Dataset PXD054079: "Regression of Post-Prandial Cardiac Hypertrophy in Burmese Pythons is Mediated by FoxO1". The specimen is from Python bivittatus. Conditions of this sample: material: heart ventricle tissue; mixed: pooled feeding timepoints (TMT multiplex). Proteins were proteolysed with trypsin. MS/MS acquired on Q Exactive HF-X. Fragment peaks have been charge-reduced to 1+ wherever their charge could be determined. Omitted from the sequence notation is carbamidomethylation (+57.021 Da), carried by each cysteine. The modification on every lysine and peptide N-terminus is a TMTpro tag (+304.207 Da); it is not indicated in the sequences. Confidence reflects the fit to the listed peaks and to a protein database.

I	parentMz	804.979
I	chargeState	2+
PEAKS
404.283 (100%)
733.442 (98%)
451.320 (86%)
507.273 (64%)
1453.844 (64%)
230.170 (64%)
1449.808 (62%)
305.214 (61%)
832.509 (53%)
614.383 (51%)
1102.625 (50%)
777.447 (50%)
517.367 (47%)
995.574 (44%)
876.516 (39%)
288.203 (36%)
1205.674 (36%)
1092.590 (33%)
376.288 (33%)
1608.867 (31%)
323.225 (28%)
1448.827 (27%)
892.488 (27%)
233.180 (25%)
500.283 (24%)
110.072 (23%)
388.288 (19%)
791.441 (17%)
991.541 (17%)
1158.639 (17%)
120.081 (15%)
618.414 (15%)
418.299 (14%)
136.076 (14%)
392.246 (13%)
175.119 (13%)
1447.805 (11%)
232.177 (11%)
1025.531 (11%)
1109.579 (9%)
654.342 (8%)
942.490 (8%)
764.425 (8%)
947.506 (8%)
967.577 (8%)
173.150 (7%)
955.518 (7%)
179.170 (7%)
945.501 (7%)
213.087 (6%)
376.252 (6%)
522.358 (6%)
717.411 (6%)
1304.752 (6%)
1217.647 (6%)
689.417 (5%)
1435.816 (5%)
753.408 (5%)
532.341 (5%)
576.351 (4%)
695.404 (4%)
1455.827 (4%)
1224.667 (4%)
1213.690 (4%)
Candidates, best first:
- VITDVYYK 99%
Modifications: only the fixed ones
Molecular formula: C64[13C]14H123N11[15N]4O20
Share of listed intensity explained: 50%
Bond coverage: 7 of 7
From protein: TP53-binding protein 1 (TP53BP1, A0A9F5IT89)
Residues: 878-885
Precursor neutral mass: 1607.943 Da
Order not fixed by the main ion series: none
Assigned peaks: {"404.283": "b1+", "733.442": "b4+", "451.320": "y1+", "305.214": "tag ion", "832.509": "b5+", "614.383": "y2+", "777.447": "y3+", "517.367": "b2+", "995.574": "b6+", "876.516": "y4+", "1205.674": "y7+", "1092.590": "y6+", "376.288": "a1+", "991.541": "y5+", "1158.639": "b7+", "618.414": "b3+", "136.076": "immonium Y", "967.577": "a6+"}